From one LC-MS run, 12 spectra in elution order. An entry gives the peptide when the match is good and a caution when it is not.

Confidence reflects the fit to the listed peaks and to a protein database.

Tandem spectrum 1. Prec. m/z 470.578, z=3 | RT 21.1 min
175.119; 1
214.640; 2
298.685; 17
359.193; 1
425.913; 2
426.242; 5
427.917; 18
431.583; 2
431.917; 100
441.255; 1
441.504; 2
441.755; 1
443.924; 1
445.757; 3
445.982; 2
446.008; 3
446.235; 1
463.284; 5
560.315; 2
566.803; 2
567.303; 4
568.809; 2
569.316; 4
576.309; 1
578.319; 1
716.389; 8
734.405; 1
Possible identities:
  [TMTpro]-SAPSS[Phospho]PAPRR [80%]
  [TMTpro]-SAPS[Phospho]SPAPRR [10%]
Measured neutral mass: 1408.712 Da
Peak assignments for the first candidate: 298.69 y5^2+; 716.39 b5-H3PO4; 463.28 b2; 569.32 b9-H3PO4^2+; 214.64 y3^2+; 175.12 y1

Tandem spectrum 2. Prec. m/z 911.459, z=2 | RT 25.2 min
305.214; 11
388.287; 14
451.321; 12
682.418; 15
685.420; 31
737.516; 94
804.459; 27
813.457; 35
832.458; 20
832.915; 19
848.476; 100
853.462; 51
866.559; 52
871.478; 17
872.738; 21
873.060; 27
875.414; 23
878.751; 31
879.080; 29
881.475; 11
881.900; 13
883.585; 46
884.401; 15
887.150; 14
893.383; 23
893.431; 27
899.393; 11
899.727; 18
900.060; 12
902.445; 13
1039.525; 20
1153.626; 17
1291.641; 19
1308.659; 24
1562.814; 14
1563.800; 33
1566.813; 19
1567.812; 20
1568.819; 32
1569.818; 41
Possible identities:
  [TMTpro]-HES[Phospho]QRDYAK[TMTpro] [90%]
Cleavages seen: 2 of 8 | Measured neutral mass: 1820.903 Da | Order not shown by the fragments: H1-D6, Y7-A8
Peak assignments: 685.42 y3; 1039.53 b6-H3PO4; 1153.63 y7-H3PO4; 902.45 precursor-H2O^2+; 451.32 y1; 305.21 tag ion

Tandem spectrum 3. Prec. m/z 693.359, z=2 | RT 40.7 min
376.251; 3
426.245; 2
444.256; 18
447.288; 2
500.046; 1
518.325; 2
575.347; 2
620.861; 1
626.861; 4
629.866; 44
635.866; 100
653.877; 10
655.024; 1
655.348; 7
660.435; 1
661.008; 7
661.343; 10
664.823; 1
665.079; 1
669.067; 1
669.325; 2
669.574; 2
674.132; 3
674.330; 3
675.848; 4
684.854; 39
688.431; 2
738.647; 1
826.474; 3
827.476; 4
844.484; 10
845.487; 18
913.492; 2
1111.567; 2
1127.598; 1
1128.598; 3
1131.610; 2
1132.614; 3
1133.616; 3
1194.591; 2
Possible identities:
  [TMTpro]-AAAGISS[Phospho]PATR [85%]
  [TMTpro]-AAAGIS[Phospho]SPATR [15%]
Cleavages seen: 6 of 10 | Measured neutral mass: 1384.703 Da | Order not shown by the fragments: S6-S7, P8-R11
Peak assignments for the first candidate: 444.26 y4; 844.48 b7-H3PO4; 376.25 b1; 447.29 b2; 518.33 b3; 575.35 b4; 426.25 y4-H2O; 688.43 b5; 660.44 a5

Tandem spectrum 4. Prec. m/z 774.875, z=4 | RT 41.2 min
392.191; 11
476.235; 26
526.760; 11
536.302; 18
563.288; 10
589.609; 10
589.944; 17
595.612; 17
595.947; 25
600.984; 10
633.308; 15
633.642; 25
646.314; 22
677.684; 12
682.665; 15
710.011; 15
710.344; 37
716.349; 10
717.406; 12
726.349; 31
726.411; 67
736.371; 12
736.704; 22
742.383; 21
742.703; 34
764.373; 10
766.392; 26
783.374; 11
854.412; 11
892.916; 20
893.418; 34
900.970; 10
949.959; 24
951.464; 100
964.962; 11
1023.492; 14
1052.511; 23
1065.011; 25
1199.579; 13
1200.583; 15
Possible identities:
  [TMTpro]-RNSSPRS[Phospho]PTNSSEIFTPAHEENVR [50%]
  [TMTpro]-RNSS[Phospho]PRSPTNSSEIFTPAHEENVR [30%]
  [TMTpro]-RNS[Phospho]SPRSPTNSSEIFTPAHEENVR [10%]
Measured neutral mass: 3095.471 Da
Peak assignments for the first candidate: 951.46 y8; 893.42 b13^2+ isotope; 476.24 y8^2+; 595.95 b13^3+ isotope; 633.64 b14^3+ isotope; 1065.01 b16-NH3^2+; 1052.51 y9; 646.31 y5; 892.92 b13^2+; 536.30 b7-H3PO4^2+; 595.61 b13^3+; 1200.58 y10 isotope; 633.31 b14^3+; 1199.58 y10; 526.76 y9^2+; 783.37 y6; 392.19 y6^2+; 854.41 y7

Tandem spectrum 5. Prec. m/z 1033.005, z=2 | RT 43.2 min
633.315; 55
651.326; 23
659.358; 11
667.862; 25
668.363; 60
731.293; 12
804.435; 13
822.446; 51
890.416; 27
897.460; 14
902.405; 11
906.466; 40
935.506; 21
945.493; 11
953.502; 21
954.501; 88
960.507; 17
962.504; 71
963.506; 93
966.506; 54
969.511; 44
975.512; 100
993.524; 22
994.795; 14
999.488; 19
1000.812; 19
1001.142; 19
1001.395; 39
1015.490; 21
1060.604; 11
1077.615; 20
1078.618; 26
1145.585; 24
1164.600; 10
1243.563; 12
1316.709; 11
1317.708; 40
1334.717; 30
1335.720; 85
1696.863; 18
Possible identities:
  [TMTpro]-S[Phospho]GSDAGEVRPPTPASPR [35%]
  [TMTpro]-SGS[Phospho]DAGEVRPPTPASPR [25%]
Measured neutral mass: 2063.995 Da
Peak assignments for the first candidate: 633.32 b4-H3PO4; 822.45 y8; 1334.72 y13; 890.42 b7-H3PO4; 1078.62 y10 isotope; 667.86 y13^2+; 1145.59 b9-H3PO4; 1077.62 y10; 804.44 y8-H2O; 1243.56 b9; 731.29 b4; 1316.71 y13-H2O

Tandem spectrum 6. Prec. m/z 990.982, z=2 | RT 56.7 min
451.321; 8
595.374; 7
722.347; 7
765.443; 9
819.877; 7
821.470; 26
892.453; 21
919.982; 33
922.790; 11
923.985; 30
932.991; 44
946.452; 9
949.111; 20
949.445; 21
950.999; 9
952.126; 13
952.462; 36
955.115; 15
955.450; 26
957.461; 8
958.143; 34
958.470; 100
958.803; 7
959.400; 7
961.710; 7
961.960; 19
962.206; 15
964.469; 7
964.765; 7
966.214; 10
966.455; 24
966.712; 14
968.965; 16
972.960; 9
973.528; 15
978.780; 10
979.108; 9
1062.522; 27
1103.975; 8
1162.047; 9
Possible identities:
  [TMTpro]-QC[Carbamidomethyl]EGITS[Phospho]PEGSK[TMTpro] [75%]
  [TMTpro]-QC[Carbamidomethyl]EGIT[Phospho]SPEGSK[TMTpro] [15%]
Measured neutral mass: 1979.949 Da
Peak assignments for the first candidate: 1062.52 b7-H3PO4; 821.47 y5; 892.45 b5; 451.32 y1; 595.37 y3; 722.35 b3

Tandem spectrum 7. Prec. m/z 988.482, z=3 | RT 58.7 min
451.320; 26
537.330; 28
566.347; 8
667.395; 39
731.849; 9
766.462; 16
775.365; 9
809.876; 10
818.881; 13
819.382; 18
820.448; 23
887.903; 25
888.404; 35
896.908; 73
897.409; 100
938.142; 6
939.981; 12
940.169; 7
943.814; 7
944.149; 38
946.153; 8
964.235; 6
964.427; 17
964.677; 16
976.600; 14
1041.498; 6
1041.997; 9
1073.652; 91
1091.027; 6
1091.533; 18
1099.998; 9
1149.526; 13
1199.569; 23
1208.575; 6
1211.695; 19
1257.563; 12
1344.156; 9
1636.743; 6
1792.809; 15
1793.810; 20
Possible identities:
  [TMTpro]-TREEEPC[Carbamidomethyl]QQSSSS[Phospho]PPLVTDK[TMTpro] [90%]
  [TMTpro]-TREEEPC[Carbamidomethyl]QQSSS[Phospho]SPPLVTDK[TMTpro] [5%]
Cleavages seen: 10 of 19 | Measured neutral mass: 2962.424 Da | Order not shown by the fragments: T1-E4, E5-Q9, S12-S13, P15-L16
Peak assignments for the first candidate: 897.41 b13-H3PO4^2+ isotope; 1073.65 y7; 896.91 b13-H3PO4^2+; 667.40 y3; 537.33 y7^2+; 451.32 y1; 820.45 b4; 1793.81 b13-H3PO4 isotope; 819.38 b11^2+ isotope; 766.46 y4; 1792.81 b13-H3PO4; 976.60 y6; 818.88 b11^2+; 809.88 b11-H2O^2+; 775.37 b10^2+; 731.85 b9^2+; 566.35 y2; 1636.74 b11

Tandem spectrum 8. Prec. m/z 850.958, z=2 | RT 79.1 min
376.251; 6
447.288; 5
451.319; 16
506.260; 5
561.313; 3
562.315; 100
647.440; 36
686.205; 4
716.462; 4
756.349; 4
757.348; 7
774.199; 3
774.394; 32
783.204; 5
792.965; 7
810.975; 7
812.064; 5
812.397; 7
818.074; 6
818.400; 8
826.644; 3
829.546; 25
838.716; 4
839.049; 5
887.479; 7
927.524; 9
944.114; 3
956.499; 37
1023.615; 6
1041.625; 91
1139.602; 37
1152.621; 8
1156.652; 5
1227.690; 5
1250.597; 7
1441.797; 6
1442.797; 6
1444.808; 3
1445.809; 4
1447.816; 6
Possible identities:
  [TMTpro]-AADPDLS[Phospho]PVK[TMTpro] [99%]
Cleavages seen: 7 of 9 | Measured neutral mass: 1699.901 Da | Order not shown by the fragments: P4-D5, P8-V9
Peak assignments: 562.32 b3; 1041.63 y7-H3PO4; 956.50 b7-H3PO4; 1139.60 y7; 647.44 y3; 774.39 b5; 829.55 y5-H3PO4; 451.32 y1; 927.52 y5; 1152.62 b9-H3PO4; 887.48 b6; 1250.60 b9; 376.25 b1; 1227.69 y9-H3PO4; 447.29 b2; 1156.65 y8-H3PO4; 716.46 y4-H3PO4

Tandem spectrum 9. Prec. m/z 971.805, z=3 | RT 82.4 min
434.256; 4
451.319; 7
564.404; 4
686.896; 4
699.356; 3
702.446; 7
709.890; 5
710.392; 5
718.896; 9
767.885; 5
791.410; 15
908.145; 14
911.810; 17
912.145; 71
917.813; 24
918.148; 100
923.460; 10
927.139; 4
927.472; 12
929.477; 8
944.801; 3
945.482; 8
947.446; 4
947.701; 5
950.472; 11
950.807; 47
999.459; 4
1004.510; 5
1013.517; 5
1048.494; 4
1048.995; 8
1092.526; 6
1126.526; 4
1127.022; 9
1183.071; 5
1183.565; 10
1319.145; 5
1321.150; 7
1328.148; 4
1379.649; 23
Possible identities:
  [TMTpro]-ELEDATETADAM[Oxidation]NREVSS[Phospho]LK[TMTpro] [50%]
  [TMTpro]-ELEDATETADAM[Oxidation]NREVS[Phospho]SLK[TMTpro] [40%]
Measured neutral mass: 2912.393 Da
Peak assignments for the first candidate: 1379.65 b10; 791.41 b4; 950.47 precursor-CH4SO^3+; 1183.57 b19-H3PO4^2+ isotope; 1127.02 b18-H3PO4^2+ isotope; 718.90 y10-H3PO4^2+; 945.48 b6-H2O; 1049.00 b16^2+ isotope; 451.32 y1; 1183.07 b19-H3PO4^2+; 767.89 y10^2+; 1048.49 b16^2+; 564.40 y2; 1126.53 b18-H3PO4^2+; 434.26 b1

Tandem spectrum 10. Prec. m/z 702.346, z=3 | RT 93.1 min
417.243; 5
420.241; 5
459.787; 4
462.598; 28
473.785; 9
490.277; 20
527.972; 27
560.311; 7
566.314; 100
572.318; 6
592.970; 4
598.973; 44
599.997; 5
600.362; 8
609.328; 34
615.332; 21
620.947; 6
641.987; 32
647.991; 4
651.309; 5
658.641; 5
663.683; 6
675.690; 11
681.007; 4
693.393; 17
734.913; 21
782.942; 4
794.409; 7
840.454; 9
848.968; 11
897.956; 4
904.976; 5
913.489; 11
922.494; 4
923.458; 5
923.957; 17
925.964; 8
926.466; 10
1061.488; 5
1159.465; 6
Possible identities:
  [TMTpro]-DRGLSIPRADT[Phospho]LDEY [99%]
Cleavages seen: 6 of 14 | Measured neutral mass: 2104.016 Da | Order not shown by the fragments: R2-S5, P7-R8, A9-D10, T11-D13, E14-Y15
Peak assignments: 734.91 b11-H3PO4^2+; 693.39 b10^2+; 913.49 b14-H3PO4^2+; 848.97 b13-H3PO4^2+; 473.79 b6^2+; 600.36 b8^2+; 794.41 y14-H3PO4^2+; 1159.47 y9; 420.24 b1; 417.24 b5^2+; 1061.49 y9-H3PO4; 897.96 b13^2+

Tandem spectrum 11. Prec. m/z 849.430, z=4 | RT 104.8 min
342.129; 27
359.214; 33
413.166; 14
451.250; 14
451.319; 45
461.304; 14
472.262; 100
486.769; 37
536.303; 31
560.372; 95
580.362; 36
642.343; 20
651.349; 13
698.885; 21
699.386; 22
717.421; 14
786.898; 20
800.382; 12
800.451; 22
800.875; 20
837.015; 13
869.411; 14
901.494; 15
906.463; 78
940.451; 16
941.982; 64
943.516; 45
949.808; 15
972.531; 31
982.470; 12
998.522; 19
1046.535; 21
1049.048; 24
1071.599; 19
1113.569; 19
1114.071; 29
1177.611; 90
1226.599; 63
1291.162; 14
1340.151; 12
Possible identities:
  [TMTpro]-GVVPEDAVETLAGS[Phospho]LGTREADPEHEK[TMTpro] [95%]
Cleavages seen: 10 of 25 | Measured neutral mass: 3393.691 Da | Order not shown by the fragments: G1-V2, P4-D6, E9-L15, G16-D21, P22-E23
Peak assignments: 472.26 y5^2+; 560.37 b3; 1177.61 b21-H3PO4^2+; 906.46 y14-H3PO4^2+; 941.98 y15-H3PO4^2+; 1226.60 b21^2+; 943.52 y5; 451.32 y1; 580.36 y2; 359.21 y3^2+; 972.53 b7; 1114.07 y18-H3PO4^2+ isotope; 342.13 PED internal; 1049.05 y17-H3PO4^2+; 786.90 y11^2+; 998.52 y16-H3PO4^2+; 1071.60 b8; 1113.57 y18-H3PO4^2+; 901.49 b6; 717.42 y3; 461.30 b2; 413.17 PEDA internal

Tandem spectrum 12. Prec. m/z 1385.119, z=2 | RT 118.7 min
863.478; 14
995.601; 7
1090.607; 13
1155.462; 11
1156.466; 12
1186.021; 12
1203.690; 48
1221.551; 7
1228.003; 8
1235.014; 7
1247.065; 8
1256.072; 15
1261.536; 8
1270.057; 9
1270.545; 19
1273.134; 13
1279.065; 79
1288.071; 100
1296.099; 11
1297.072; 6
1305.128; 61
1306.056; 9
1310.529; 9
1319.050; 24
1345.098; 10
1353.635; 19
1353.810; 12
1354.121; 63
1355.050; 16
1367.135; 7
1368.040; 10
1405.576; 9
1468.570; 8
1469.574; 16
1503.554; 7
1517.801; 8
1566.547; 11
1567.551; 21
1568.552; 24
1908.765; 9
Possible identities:
  [TMTpro]-LQTTDNLLPM[Oxidation]S[Phospho]PEEFDEM[Oxidation]SR [55%]
Measured neutral mass: 2768.223 Da
Peak assignments: 1203.69 b8; 863.48 b5; 1090.61 b7; 1156.47 y9 isotope; 1155.46 y9; 1566.55 y12; 1468.57 y12-H3PO4

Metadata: Species of origin: Mus musculus. Conditions of this sample: material: bone marrow-derived macrophages. Proteins were subjected to digestion with trypsin. Setup: Orbitrap Eclipse, CID.